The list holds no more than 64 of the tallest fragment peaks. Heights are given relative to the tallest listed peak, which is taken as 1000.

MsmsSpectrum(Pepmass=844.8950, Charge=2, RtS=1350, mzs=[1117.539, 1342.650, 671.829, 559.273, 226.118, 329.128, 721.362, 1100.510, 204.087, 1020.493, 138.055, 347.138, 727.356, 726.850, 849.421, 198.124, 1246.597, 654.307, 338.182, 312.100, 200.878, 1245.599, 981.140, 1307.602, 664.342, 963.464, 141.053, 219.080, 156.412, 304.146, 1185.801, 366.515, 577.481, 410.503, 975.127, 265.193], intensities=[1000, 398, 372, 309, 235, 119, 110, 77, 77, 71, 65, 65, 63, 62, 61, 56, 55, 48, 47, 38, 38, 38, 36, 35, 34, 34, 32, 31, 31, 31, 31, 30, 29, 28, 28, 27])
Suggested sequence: MSQPQPGNQGPQTYR (99%)
Molecular formula: C70H109N23O24S | Monoisotopic mass: 1687.7737 Da | Precursor error: +1.1 ppm | Share of listed intensity explained: 84% | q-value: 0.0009 | Neutral mass: 1687.775 Da
Peak annotations:
198.124,internal-QP-CO
219.080,b2
226.118,internal-QP
329.128,b3-H2O
338.182,y2
347.138,b3
559.273,y10^2
664.342,y5
671.829,y12^2
721.362,y6
726.850,y13-H2O^2
727.356,y13-H2O^2+i
849.421,y7
963.464,y8
1020.493,y9
1100.510,y10-NH3
1117.539,y10
1245.599,y11
1246.597,y11+i
1342.650,y12

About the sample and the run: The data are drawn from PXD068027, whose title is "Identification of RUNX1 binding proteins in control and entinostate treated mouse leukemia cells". The sample is from Mus musculus. Sample details: strain: CM+ leukemia cells (Cbfb+/56M, Mx1-Cre+), mixed C57BL/6;129S background; material: leukemia cells, nuclear lysate; health: acute myeloid leukemia; treatment: vehicle (DMSO); time: 24 h; extract: anti-RUNX1 immunoprecipitation. Digested with trypsin. Instrument used: Orbitrap Fusion Lumos. Fragmentation used: HCD.